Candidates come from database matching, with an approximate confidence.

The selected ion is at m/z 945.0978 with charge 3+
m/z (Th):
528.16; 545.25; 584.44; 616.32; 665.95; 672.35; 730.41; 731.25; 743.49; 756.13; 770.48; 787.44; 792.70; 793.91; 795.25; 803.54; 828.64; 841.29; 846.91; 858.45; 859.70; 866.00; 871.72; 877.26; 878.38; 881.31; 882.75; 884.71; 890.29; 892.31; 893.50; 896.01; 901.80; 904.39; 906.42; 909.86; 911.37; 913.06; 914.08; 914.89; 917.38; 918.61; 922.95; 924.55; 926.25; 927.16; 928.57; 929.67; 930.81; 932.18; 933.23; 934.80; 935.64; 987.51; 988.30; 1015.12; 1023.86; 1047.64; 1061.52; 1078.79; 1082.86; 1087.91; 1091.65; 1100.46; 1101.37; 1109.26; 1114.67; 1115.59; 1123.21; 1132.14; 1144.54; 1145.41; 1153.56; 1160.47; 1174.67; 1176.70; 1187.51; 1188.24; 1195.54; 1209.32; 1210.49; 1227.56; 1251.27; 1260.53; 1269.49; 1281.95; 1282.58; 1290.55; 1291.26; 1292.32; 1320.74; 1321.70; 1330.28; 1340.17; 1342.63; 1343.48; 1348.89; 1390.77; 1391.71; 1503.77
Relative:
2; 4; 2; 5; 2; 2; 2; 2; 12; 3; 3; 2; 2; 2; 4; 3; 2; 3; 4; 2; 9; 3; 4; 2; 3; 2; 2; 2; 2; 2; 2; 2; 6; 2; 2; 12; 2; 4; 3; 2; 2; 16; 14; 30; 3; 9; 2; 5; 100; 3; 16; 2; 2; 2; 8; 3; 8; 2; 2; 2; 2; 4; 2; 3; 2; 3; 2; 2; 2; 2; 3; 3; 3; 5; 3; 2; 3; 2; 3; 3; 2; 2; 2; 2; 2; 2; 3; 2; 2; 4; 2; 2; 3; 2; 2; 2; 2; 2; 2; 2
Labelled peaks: 545.25 [y4], 616.32 [y5 +A], 1153.56 [y18++], 528.16 [b4], 743.49 [y12-H2O++], 859.70 [b13++ or y7], 988.30 [y8 or b15++]
Candidate: HDC(cam)DLLREQYEEEQEGK(cm)AELQR [70%]
Observed mass: 2832.272 Da

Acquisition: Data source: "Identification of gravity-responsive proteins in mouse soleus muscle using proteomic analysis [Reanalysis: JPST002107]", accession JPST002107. This one is from Mus musculus. The proteins had been digested by trypsin. Instrument: LTQ Orbitrap Elite, CID. The fragment scans are low resolution (about ±0.5 m/z).